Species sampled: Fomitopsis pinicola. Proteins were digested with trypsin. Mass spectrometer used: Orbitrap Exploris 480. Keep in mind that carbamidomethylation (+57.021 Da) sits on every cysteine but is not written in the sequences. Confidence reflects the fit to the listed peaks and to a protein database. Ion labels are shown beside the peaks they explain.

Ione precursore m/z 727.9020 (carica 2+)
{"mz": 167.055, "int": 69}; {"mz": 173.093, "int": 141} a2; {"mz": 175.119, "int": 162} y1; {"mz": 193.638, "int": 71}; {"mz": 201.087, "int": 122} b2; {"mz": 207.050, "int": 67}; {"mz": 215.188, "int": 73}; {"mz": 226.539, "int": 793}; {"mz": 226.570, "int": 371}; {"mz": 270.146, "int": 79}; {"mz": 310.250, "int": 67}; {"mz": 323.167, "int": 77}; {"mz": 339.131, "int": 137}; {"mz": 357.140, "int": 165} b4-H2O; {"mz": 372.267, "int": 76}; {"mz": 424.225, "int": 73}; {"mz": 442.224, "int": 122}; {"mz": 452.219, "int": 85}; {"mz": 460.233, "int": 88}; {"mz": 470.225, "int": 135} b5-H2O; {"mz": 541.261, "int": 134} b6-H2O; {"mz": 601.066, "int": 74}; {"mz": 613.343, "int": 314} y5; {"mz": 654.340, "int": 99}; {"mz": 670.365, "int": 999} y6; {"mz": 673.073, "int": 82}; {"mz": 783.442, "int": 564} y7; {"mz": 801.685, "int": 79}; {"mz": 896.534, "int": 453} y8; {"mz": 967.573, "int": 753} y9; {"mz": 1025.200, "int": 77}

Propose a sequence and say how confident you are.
{"EASSIALIGPQVNR": 0.99}

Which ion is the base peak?
The peak at m/z 670.365 belongs to y6, i.e. the last 6 residues (GPQVNR), charge 1+.

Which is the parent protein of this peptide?
Fibronectin type III-like domain-containing protein (FOMPIDRAFT_281612, S8E4U6, Fomitopsis schrenkii), residues 473 to 486.